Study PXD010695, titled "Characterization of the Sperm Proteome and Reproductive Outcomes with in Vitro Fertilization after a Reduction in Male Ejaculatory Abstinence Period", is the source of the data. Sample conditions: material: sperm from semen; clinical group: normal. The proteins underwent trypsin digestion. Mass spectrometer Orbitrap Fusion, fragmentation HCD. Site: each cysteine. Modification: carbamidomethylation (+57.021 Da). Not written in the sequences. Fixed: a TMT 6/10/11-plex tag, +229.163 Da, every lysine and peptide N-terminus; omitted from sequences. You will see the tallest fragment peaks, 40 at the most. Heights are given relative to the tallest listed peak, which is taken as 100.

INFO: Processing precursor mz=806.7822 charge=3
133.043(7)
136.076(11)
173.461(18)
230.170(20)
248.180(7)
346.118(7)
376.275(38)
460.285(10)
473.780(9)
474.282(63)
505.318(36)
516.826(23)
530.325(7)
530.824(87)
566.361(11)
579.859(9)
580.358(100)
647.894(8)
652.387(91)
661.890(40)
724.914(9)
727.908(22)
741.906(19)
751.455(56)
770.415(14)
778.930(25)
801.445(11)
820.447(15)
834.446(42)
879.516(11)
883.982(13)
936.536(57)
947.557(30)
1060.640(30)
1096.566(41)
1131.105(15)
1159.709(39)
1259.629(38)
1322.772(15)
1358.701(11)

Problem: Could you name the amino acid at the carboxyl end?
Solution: It is lysine (K).

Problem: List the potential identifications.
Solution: KSSGEIVYCGQVFEK
Match probability: 0.99

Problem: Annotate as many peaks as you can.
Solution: 376.275: y1 | 505.318: y2 | 652.387: y3 | 751.455: y4 | 879.516: y5 | 936.536: y6 | 1096.566: y7 | 1259.629: y8 | 1358.701: y9 | 947.557: b5 | 474.282: b5²⁺ | 1060.640: b6 | 530.824: b6²⁺ | 1159.709: b7 | 580.358: b7²⁺ | 1322.772: b8 | 661.890: b8²⁺ | 741.906: b9²⁺ | 770.415: b10²⁺ | 834.446: b11²⁺ | 883.982: b12²⁺ | 346.118: internal CGQ | 133.043: imm. C(cam) | 136.076: imm. Y | 230.170: cleaved tag

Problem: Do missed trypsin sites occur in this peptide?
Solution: Yes; the enzyme missed 1, after K1.

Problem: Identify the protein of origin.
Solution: Large ribosomal subunit protein eL20 (RPL18A, Q02543), residues 56 to 70.

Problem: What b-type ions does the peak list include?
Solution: b5, b6, b7, b8, b9, b10, b11 and b12.

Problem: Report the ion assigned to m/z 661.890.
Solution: m/z 661.890 is b8²⁺: the first 8 residues (KSSGEIVY), charge 2+.